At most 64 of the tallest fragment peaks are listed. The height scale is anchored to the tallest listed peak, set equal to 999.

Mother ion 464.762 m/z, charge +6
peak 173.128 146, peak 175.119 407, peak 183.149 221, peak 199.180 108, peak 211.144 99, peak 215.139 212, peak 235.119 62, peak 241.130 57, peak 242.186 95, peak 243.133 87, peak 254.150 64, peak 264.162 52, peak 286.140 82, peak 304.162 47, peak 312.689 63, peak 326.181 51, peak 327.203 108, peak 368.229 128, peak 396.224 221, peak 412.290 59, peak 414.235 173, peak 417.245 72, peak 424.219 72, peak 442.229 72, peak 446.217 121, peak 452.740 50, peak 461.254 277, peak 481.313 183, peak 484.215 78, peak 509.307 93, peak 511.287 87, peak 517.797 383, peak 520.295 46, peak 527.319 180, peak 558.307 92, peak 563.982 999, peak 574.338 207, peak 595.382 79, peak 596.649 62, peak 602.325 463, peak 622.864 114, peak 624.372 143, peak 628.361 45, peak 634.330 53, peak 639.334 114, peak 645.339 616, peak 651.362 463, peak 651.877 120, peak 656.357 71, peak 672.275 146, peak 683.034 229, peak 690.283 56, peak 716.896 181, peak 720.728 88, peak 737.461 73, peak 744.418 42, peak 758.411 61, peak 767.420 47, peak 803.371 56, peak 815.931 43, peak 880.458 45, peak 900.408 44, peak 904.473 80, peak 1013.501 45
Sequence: IKIGDPLLEDTRMGPLINRPHLER 99%
Calculated mass: 2782.5276 Da
Share of listed intensity explained: 72%
Bonds covered: 17 of 23
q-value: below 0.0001
Fragment matches:
peak 173.128 146 none, peak 175.119 407 y1, peak 183.149 221 PL-CO internal, peak 199.180 108 none, peak 211.144 99 PL internal, peak 215.139 212 LE-CO internal, peak 235.119 62 PH internal, peak 241.130 57 none, peak 242.186 95 b2, peak 243.133 87 LE internal, peak 254.150 64 none, peak 264.162 52 b5++, peak 286.140 82 IGD internal, peak 304.162 47 y2, peak 312.689 63 b6++, peak 326.181 51 y5++, peak 327.203 108 none, peak 368.229 128 none, peak 396.224 221 none, peak 412.290 59 b4, peak 414.235 173 KIGD internal, peak 417.245 72 y3, peak 424.219 72 none, peak 442.229 72 none, peak 446.217 121 TRMG internal, peak 452.740 50 y7-NH3++, peak 461.254 277 y7++, peak 481.313 183 none, peak 484.215 78 none, peak 509.307 93 b5-H2O, peak 511.287 87 none, peak 517.797 383 y8++, peak 520.295 46 none, peak 527.319 180 b5, peak 558.307 92 none, peak 563.982 999 y14+++, peak 574.338 207 y9++, peak 595.382 79 none, peak 596.649 62 none, peak 602.325 463 y15+++, peak 622.864 114 y10++, peak 624.372 143 b6, peak 628.361 45 none, peak 634.330 53 y5-NH3, peak 639.334 114 none, peak 645.339 616 y16+++, peak 651.362 463 y5, peak 651.877 120 none, peak 656.357 71 none, peak 672.275 146 none, peak 683.034 229 y17+++, peak 690.283 56 none, peak 716.896 181 y12++, peak 720.728 88 y18+++, peak 737.461 73 b7, peak 744.418 42 none, peak 758.411 61 none, peak 767.420 47 none, peak 803.371 56 none, peak 815.931 43 none, peak 880.458 45 none, peak 900.408 44 none, peak 904.473 80 y7-NH3, peak 1013.501 45 none

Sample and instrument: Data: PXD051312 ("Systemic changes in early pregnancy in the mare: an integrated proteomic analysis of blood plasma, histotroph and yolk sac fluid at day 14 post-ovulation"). Organism: Equus caballus. The protein sample was treated with trypsin for digestion. These are HCD spectra.